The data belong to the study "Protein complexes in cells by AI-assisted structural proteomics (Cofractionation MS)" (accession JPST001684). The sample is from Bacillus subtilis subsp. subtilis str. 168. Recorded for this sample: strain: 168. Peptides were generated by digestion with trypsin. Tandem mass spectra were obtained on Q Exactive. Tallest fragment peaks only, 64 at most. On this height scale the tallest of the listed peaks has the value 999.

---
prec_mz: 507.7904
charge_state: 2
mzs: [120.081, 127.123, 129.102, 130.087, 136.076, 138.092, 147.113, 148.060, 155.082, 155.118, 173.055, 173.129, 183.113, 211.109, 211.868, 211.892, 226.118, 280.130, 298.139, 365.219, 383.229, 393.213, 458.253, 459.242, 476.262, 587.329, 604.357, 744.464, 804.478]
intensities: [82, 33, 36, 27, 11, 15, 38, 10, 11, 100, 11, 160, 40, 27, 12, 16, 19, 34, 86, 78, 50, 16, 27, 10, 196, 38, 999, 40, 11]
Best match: (-17.03)-QVSIPGFRK, firm
Elemental formula: C47H75N13O12; Precursor error: +0.4 ppm; Intensity explained: 66%; Bonds covered: 4 of 8; Observed mass: 1013.566 Da
Matched peaks:
- 147.113: y1
- 604.357: y5
- 804.478: y7
- 211.109: b2
- 298.139: b3
- 129.102: y1-H2O
- 130.087: y1-NH3
- 587.329: y5-NH3
- 280.130: b3-H2O
- 393.213: b4-H2O
- 183.113: a2
- 155.082: PG internal
- 458.253: PGFR internal
- 120.081: Imm-F